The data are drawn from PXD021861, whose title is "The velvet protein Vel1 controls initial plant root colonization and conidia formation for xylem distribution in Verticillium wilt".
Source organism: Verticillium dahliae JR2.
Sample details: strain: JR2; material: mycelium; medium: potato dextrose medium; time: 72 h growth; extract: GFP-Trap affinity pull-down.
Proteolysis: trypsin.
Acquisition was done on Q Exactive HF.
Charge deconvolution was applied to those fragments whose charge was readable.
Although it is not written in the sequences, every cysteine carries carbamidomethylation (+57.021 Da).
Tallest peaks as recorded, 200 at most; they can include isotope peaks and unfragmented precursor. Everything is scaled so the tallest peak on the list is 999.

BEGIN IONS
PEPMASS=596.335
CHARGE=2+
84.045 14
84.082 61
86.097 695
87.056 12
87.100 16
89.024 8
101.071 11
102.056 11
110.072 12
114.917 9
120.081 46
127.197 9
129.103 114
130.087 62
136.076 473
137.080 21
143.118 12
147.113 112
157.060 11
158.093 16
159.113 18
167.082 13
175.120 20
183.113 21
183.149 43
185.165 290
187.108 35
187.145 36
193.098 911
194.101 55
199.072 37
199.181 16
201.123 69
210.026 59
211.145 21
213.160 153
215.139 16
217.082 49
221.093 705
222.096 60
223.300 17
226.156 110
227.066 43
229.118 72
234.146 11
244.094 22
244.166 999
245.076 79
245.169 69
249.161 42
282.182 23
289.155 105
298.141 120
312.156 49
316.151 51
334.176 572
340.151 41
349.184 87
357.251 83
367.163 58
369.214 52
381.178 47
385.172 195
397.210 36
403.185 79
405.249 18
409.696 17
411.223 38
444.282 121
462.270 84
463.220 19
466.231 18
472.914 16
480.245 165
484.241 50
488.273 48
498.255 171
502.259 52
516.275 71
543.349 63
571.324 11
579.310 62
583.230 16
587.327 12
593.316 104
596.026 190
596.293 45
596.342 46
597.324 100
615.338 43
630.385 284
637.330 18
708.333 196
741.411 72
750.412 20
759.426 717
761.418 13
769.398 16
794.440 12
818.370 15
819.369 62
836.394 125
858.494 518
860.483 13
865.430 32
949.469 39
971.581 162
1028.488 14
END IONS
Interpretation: GYLVESVSIPK (very high, 99%)
Modified residues: none; Bonds covered: 9 of 10; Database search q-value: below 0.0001; From protein: RRM domain-containing protein (BJF96_g2511, A0A2J8FCL4); Residues: 71-81; Taxon: Verticillium dahliae; Precursor neutral mass: 1190.655 Da
Peak labels:
| m/z | ion |
|---|---|
| 147.113 | y1 |
| 244.166 | y2 |
| 357.251 | y3 |
| 444.282 | y4 |
| 543.349 | y5 |
| 630.385 | y6 |
| 759.426 | y7 |
| 858.494 | y8 |
| 971.581 | y9 |
| 221.093 | b2 |
| 334.176 | b3 |
| 129.103 | y1-H2O |
| 130.087 | y1-NH3 |
| 226.156 | y2-H2O |
| 741.411 | y7-H2O |
| 193.098 | a2 |
| 587.327 | precursor-H2O++ |
| 159.113 | SV-CO internal |
| 183.113 | SI-H2O internal |
| 183.149 | IP-CO internal |
| 185.165 | LV-CO internal |
| 187.108 | SV internal |
| 199.072 | ES-H2O internal |
| 201.123 | SI internal |
| 211.145 | IP internal |
| 213.160 | LV internal |
| 217.082 | ES internal |
| 229.118 | VE internal |
| 298.141 | VES-H2O internal |
| 316.151 | VES internal |
| 403.185 | ESVS internal |
| 84.045 | imm(E-H2O) |
| 84.082 | imm(K-NH3) |
| 86.097 | imm(L/I) |
| 102.056 | imm(E) |
| 136.076 | imm(Y) |
| 87.100 | imm(L/I) iso1 |
| 137.080 | imm(Y) iso1 |
| 194.101 | a2 iso1 |
| 222.096 | b2 iso1 |
| 245.169 | y2 iso1 |